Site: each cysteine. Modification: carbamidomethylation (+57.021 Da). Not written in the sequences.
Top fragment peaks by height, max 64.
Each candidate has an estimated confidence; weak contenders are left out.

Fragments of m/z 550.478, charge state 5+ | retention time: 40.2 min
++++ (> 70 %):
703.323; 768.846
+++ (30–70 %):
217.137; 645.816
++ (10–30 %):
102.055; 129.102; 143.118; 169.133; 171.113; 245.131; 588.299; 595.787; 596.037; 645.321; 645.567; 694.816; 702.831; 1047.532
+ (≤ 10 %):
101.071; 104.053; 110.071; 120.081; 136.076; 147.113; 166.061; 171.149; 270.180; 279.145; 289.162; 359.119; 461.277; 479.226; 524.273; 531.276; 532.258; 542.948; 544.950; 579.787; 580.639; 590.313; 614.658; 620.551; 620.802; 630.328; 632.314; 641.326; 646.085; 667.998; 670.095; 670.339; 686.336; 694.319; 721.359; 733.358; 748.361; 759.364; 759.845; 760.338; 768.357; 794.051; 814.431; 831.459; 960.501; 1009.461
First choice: AVVVHADSDDLGKGGHELSKTTGNAGGR
ID confidence: 90%
PTMs: none
Chemical formula: C113H186N38O42
Calculated monoisotopic mass: 2747.3587 Da
Explained intensity: 24%
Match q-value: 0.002
Precursor neutral mass: 2747.354 Da
Fragment ions:
imm(E) 102.055
imm(H) 110.071
a2 143.118
b2 171.113
b3 270.180
y3 289.162
y17 3+ 542.948
y18 3+ 580.639
y7 632.314
b13-H2O 2+ 645.321
b13-NH3 2+ 645.816
y21 3+ 686.336
b15-NH3 2+ 702.831
y15 2+ 721.359
y8 733.358
y23 3+ 748.361
y24 3+ 794.051
b10 1009.461

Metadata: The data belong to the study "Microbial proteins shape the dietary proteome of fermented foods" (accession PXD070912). Conditions of this sample: material: tempeh; extract: SDS lysate, S-Trap tryptic peptides. Proteolysis was carried out with trypsin. The fragmentation method was HCD, and the measurements were made on Orbitrap Exploris 480.